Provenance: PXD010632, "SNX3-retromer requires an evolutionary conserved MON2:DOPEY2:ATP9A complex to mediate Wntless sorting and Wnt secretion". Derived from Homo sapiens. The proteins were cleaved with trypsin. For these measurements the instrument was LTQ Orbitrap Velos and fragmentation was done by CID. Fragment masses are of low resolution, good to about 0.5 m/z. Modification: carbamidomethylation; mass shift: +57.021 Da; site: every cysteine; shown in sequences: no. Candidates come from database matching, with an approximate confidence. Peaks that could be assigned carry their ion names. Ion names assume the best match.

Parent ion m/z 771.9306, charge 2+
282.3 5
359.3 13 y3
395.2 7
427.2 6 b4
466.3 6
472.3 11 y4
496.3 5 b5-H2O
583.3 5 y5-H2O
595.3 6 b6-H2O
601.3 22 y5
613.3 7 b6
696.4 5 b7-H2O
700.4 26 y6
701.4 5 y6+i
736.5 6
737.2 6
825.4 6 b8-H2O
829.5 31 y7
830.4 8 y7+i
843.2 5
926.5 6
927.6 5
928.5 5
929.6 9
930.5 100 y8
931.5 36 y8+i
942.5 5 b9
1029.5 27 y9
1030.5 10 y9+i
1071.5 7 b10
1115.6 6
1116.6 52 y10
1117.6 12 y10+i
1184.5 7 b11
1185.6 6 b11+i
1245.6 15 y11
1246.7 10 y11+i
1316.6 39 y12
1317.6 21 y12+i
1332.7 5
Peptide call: LLAESVTEVEIFGK(+8) (99%)
Modifications: a heavy SILAC label on K14
Calculated monoisotopic mass: 1541.8432 Da
Mass error: +2.2 ppm
Intensity explained: 88%
Backbone bonds with an ion: 10 of 13
From protein: Cytoplasmic dynein 1 heavy chain 1 (DYNC1H1, Q14204)
Organism: Homo sapiens
Neutral mass: 1541.847 Da